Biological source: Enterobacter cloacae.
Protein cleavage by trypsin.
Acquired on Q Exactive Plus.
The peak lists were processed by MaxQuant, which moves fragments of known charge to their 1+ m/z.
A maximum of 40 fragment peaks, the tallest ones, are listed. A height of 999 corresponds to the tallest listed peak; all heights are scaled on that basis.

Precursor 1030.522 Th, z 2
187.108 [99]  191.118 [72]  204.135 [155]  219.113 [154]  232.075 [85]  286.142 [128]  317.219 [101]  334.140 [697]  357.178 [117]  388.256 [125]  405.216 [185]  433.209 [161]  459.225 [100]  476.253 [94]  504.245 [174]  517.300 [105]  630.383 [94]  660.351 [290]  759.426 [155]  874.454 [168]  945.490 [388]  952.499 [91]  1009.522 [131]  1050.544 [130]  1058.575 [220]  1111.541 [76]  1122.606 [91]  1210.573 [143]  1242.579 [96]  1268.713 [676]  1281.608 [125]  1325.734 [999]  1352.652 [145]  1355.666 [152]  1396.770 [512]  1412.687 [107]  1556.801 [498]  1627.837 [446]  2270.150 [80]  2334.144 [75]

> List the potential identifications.
FADVAC[Carbamidomethyl]AGPLLADELEALGK
How sure: 99%
Next best: -

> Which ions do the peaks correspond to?
187.108 y2-NH3+, 191.118 a2+, 204.135 y2+, 219.113 b2+, 232.075 int AC[Carbamidomethyl], 286.142 int ADV, 317.219 y3+, 334.140 b3+, 357.178 int ADVA, 388.256 y4+, 405.216 a4+, 433.209 b4+, 476.253 a5+, 504.245 b5+, 517.300 y5+, 630.383 y6+, 759.426 y7+, 874.454 y8+, 945.490 y9+, 1058.575 y10+, 1268.713 y12+, 1325.734 y13+, 1396.770 y14+, 1556.801 y15+, 1627.837 y16+

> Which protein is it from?
Phosphoglycerate kinase (pgk, A0A6S5JWX2), residues 157 to 176.

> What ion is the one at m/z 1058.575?
m/z 1058.575 is labelled y10+, which refers to the last 10 residues (LADELEALGK), charge 1+.

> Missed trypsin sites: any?
Missed cleavages: none.

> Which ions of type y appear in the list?
y2, y3, y4, y5, y6, y7, y8, y9, y10, y12, y13, y14, y15 and y16.